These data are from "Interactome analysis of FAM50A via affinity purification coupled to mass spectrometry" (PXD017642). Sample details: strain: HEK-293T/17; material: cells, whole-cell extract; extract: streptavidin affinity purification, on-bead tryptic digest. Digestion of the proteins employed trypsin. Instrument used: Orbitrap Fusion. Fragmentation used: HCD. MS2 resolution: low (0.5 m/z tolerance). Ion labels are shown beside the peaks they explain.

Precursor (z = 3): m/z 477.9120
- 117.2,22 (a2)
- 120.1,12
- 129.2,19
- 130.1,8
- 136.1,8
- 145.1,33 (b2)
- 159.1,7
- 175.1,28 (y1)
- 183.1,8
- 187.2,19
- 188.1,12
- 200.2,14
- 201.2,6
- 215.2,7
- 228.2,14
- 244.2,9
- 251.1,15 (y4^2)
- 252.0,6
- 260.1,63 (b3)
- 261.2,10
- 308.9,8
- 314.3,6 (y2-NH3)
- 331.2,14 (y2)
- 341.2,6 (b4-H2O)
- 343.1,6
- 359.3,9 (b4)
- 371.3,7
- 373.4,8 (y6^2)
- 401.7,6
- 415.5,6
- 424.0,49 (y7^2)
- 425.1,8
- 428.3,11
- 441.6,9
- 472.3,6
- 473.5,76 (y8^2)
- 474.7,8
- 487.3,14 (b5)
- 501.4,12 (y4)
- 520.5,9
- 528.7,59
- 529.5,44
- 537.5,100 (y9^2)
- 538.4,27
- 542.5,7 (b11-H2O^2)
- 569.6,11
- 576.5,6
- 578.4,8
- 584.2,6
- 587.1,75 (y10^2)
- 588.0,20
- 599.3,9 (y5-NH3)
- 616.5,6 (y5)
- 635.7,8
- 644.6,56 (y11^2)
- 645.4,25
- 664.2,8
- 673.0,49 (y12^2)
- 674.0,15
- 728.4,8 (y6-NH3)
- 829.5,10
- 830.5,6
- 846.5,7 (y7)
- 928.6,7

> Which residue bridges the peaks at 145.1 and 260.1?
Spacing 115.0 -> aspartate (D), residue mass 115.0.

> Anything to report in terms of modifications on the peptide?
No modifications to list.

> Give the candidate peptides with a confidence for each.
SGDVQVTEDAVRR
Confidence: very strong, 99%

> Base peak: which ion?
The ion observed at m/z 537.5 is y9^2. It represents the last 9 residues (QVTEDAVRR), charge 2+.

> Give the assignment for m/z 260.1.
m/z 260.1 is due to b3, that is, the first 3 residues (SGD), charge 1+.